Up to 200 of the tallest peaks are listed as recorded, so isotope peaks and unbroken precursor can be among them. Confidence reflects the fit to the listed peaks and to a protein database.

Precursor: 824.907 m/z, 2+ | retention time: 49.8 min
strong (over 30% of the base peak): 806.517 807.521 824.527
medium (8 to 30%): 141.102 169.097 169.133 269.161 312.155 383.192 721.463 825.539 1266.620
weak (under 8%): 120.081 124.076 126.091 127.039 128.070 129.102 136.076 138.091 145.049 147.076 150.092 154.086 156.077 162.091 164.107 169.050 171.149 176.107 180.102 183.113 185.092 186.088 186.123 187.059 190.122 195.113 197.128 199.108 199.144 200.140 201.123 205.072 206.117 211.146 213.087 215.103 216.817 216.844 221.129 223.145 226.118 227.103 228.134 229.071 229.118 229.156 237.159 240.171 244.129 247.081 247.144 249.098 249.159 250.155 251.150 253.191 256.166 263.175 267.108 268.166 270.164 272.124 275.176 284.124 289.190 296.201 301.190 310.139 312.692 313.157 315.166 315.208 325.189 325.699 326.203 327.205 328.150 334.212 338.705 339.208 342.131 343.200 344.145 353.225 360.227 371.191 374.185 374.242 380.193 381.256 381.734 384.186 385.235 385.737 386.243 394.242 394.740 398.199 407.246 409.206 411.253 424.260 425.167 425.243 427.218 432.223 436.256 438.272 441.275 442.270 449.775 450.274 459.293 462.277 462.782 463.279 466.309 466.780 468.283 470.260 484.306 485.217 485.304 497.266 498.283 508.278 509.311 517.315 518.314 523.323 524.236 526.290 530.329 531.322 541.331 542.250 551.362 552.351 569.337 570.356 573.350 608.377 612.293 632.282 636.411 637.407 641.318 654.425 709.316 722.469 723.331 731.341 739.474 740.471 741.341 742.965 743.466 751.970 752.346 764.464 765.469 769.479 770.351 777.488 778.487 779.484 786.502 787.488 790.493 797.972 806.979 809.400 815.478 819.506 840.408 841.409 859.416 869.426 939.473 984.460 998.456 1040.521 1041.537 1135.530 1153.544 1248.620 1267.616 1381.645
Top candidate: APVDPETVVEDVEHL (confidence 99%)
Modified residues: none
Chemical formula: C72H113N17O27
Theoretical neutral mass: 1647.7992 Da
Intensity explained: 23%
Bonds covered: 11 of 14
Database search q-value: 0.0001
Peptide ends: one end was not made by the enzyme
Identified fragments: 269.161 = y2, 398.199 = y3, 497.266 = y4, 612.293 = y5, 741.341 = y6, 840.408 = y7, 939.473 = y8, 1040.521 = y9, 1266.620 = y11, 1381.645 = y12, 169.097 = b2, 268.166 = b3, 383.192 = b4, 809.400 = b8, 251.150 = y2-H2O, 380.193 = y3-H2O, 723.331 = y6-H2O, 1248.620 = y11-H2O, 250.155 = b3-H2O, 141.102 = a2, 240.171 = a3, 310.139 = PET-H2O internal, 312.155 = PVD internal, 328.150 = PET internal, 342.131 = DPE internal, 344.145 = VED internal, 409.206 = PVDP internal, 427.218 = PETV internal, 526.290 = PETVV internal, 270.164 = y2 iso1, 313.157 = PVD internal iso1, 841.409 = y7 iso1, 1267.616 = y11 iso1

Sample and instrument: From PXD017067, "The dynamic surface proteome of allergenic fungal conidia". enzyme=trypsin. MS used: Q Exactive.